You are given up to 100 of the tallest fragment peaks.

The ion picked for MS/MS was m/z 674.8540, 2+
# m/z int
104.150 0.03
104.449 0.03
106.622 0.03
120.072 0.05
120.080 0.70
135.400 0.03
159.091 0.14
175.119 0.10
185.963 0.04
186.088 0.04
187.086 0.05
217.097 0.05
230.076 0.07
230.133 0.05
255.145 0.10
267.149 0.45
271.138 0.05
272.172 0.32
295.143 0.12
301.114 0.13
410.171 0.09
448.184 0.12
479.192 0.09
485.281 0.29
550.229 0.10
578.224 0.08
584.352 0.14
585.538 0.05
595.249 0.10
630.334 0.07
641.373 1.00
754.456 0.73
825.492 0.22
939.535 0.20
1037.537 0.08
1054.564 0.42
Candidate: FFDNAIGVNVPR [99%]
Theoretical neutral mass: 1347.6935 Da
Share of listed intensity explained: 88%
Bonds covered: 9 of 11
Neutral mass: 1347.693 Da
Stretches of unproven order: N9-V10
Fragment assignments: F immonium at 120.08, y1 at 175.12, NA internal at 186.09, DN internal at 230.08, y2-NH3 at 255.15, a2 at 267.15, GVN internal at 271.14, y2 at 272.17, b2 at 295.14, DNA internal at 301.11, b3 at 410.17, FDNA internal at 448.18, y4 at 485.28, b5-NH3 at 578.22, y5 at 584.35, b5 at 595.25, y6 at 641.37, y7 at 754.46, y8 at 825.49, y9 at 939.54, y10-NH3 at 1037.54, y10 at 1054.56

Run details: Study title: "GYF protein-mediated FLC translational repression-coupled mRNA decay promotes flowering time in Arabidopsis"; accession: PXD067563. The sample derives from Arabidopsis thaliana. The proteins had been digested by trypsin. Run on Orbitrap Eclipse, fragmented with HCD.